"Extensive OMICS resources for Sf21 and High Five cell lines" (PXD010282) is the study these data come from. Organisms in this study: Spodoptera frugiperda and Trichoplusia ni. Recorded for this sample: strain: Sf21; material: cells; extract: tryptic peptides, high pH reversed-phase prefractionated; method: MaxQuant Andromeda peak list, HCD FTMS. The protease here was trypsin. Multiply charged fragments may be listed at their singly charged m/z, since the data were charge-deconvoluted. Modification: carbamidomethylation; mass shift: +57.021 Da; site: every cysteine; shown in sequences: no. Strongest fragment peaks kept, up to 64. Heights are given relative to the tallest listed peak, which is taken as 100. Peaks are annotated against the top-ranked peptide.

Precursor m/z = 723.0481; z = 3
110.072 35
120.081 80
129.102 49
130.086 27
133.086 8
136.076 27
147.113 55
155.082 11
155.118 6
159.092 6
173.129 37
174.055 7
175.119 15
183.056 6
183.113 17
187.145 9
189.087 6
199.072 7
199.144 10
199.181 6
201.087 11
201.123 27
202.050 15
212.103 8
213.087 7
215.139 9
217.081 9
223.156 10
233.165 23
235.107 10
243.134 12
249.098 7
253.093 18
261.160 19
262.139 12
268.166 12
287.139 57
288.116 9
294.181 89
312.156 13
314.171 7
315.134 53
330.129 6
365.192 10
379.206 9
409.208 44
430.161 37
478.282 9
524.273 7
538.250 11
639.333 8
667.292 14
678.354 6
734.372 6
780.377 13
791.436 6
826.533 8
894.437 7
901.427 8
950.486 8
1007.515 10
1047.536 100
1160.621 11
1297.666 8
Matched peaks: 110.072 = immonium H; 120.081 = immonium F; 129.102 = y1-H2O; 130.086 = y1-NH3; 147.113 = y1; 155.082 = internal PG; 173.129 = a2; 183.113 = b2-H2O; 189.087 = internal SE-CO; 199.072 = internal SE-H2O; 201.087 = internal EA; 201.123 = b2; 215.139 = internal EL-CO; 217.081 = internal SE; 243.134 = internal EL; 262.139 = y2; 268.166 = internal IPG; 312.156 = b3-H2O; 314.171 = internal AEL; 330.129 = internal EAE; 365.192 = internal VQH; 379.206 = internal QHI; 409.208 = y3; 524.273 = y9++; 538.250 = y4; 639.333 = internal PGIIEE; 667.292 = y5; 780.377 = y6; 950.486 = y8; 1007.515 = b9; 1047.536 = y9; 1160.621 = y10
Best hit: LSEAELVQHIPGIIEEFDK (prob. 99%)
Mass error: +0.7 ppm; Explained intensity: 57%; Backbone bonds with an ion: 10 of 18; Protein match: CCA tRNA nucleotidyltransferase 1, mitochondrial isoform X1 (LOC118275907, A0A9R0DE66); Residues: 440-458; Protein's organism: Spodoptera frugiperda; Precursor neutral mass: 2166.122 Da; Stretches of unproven order: L1-S2, E3-H9, G12-I13